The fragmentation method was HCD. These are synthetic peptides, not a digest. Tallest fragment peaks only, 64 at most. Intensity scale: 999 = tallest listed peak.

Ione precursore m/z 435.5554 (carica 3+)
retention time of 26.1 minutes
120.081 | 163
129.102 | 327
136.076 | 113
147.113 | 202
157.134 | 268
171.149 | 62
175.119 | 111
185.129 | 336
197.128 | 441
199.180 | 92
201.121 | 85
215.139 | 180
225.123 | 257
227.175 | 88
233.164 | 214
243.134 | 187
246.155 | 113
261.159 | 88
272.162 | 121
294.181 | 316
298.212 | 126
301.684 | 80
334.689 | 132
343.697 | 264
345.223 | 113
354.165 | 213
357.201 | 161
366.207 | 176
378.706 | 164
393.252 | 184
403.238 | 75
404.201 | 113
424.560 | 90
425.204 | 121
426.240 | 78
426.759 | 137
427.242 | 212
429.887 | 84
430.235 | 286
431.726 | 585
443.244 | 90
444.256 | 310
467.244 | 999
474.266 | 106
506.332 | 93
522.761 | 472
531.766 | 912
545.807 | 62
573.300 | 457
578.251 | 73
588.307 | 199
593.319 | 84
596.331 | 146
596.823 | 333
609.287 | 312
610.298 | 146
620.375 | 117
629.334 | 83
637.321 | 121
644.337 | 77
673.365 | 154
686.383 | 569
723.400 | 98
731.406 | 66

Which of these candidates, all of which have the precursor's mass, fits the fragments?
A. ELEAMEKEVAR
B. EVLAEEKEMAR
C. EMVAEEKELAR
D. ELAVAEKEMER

The answer is A.

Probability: 0.99
Marked peaks:
mz,ion
175.119,y1
215.139,a2
225.123,b2-18
243.134,b2
246.155,y2
301.684,y5^2
345.223,y3
354.165,b3-18
357.201,y6-18^2
366.207,y6^2
425.204,b4-18
431.726,y7^2
467.244,y8^2
474.266,y4
522.761,y9-18^2
531.766,y9^2
588.307,y10^2
731.406,y6